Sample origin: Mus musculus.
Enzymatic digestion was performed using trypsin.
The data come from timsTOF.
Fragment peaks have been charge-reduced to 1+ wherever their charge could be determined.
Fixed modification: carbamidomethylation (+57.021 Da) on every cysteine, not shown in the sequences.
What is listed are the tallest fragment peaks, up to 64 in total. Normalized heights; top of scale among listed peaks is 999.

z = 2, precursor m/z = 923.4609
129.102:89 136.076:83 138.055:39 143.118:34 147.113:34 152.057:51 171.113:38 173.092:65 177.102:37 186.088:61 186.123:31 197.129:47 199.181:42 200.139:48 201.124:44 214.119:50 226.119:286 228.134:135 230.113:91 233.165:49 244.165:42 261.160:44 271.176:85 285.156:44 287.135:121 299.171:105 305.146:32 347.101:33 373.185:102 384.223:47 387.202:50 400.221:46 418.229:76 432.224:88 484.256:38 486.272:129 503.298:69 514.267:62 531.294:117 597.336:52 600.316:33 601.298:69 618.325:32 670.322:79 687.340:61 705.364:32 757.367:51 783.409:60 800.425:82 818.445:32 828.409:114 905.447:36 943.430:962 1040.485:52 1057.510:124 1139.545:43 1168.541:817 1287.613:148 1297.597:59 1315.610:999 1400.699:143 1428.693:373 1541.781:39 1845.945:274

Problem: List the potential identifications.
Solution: RPTEICADPQFIIGGAT
Confidence: secure

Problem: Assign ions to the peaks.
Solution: 305.146: y4, 418.229: y5, 484.256: b4, 597.336: b5, 757.367: b6, 828.409: b7, 943.430: b8, 1040.485: b9, 1168.541: b10, 1315.610: b11, 1428.693: b12, 1541.781: b13, 173.092: y2-H2O, 230.113: y3-H2O, 287.135: y4-H2O, 400.221: y5-H2O, 1297.597: b11-H2O, 1287.613: a11, 1400.699: a12, 143.118: internal IG-CO, 171.113: internal IG, 186.088: internal GGA, 226.119: internal PQ, 228.134: internal IGG, 233.165: internal FI-CO, 261.160: internal FI, 299.171: internal IGGA, 347.101: internal CAD, 373.185: internal PQF, 486.272: internal PQFI

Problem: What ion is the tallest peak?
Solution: m/z 1315.610 is labelled b11, which refers to the first 11 residues (RPTEICADPQF), charge 1+.